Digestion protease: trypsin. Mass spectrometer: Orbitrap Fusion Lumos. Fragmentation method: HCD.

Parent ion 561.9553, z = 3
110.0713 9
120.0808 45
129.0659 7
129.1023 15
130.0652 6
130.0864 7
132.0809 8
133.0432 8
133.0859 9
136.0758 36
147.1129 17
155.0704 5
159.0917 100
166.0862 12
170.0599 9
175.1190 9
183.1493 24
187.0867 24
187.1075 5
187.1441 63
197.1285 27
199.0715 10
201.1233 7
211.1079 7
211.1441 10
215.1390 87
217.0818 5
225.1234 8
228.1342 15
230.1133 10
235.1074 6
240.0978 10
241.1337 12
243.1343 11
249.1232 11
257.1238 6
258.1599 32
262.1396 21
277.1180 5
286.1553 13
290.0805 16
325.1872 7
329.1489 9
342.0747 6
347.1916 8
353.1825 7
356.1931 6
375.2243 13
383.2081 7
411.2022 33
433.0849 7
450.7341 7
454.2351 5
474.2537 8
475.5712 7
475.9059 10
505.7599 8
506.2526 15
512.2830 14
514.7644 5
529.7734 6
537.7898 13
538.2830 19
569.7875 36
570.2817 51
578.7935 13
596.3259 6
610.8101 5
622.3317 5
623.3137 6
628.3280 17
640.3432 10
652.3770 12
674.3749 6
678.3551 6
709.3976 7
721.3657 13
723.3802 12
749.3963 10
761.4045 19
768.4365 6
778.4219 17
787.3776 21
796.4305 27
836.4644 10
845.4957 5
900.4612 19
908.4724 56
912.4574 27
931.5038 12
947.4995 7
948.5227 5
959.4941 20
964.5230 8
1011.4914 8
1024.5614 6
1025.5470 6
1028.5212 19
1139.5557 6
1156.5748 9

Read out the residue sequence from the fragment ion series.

For the precursor at m/z 561.9553 in charge state 3+, the neutral mass is 1682.844 Da.

y ladder, read from the C-terminal end, beginning with water plus a proton (19.018):
y1 147.1129: +128.0951 = K
y2 262.1396: +115.0267 = D
y3 375.2243: +113.0847 = L/I
y4 512.2830: +137.0587 = H
y5 640.3432: +128.0602 = Q
y6 787.3776: +147.0344 = M(+15.99)
y7 900.4612: +113.0836 = L/I
y8 1028.5212: +128.0600 = Q
y9 1156.5748: +128.0536 = Q
From the last y ion to the whole peptide (MH+): 527.28 = a gap of unknown composition

Partial sequence: [527.28 Da]QQLM[+15.9949]QHLDK. L = Leu or Ile.

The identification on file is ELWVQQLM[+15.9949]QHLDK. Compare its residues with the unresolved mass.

ELWV accounts for the 527.28 gap (calc. 527.274).
The peptide's calculated mass is 1682.845 Da.

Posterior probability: 99%
Fragment annotation: y1 (147.1129) | y2 (262.1396) | y3 (375.2243) | y4 (512.2830) | y5 (640.3432) | y6 (787.3776) | y7 (900.4612) | y7 2+ (450.7341) | y8 (1028.5212) | y8 2+ (514.7644) | y9 (1156.5748) | y9 2+ (578.7935) | y10 2+ (628.3280) | y11 2+ (721.3657) | b2 (243.1343) | y1-H2O (129.1023) | y1-NH3 (130.0864) | y5-H2O (622.3317) | y5-NH3 (623.3137) | y6-CH4SO (723.3802) | y7-CH4SO (836.4644) | y8-CH4SO (964.5230) | y8-NH3 (1011.4914) | y8-H2O 2+ (505.7599) | y8-NH3 2+ (506.2526) | y9-NH3 (1139.5557) | y9-H2O 2+ (569.7875) | y9-NH3 2+ (570.2817) | y10-CH4SO 2+ (596.3259) | b2-H2O (225.1234) | b3-H2O (411.2022) | a2 (215.1390) | internal-VQQ (356.1931) | H immonium (110.0713) | W immonium (159.0917)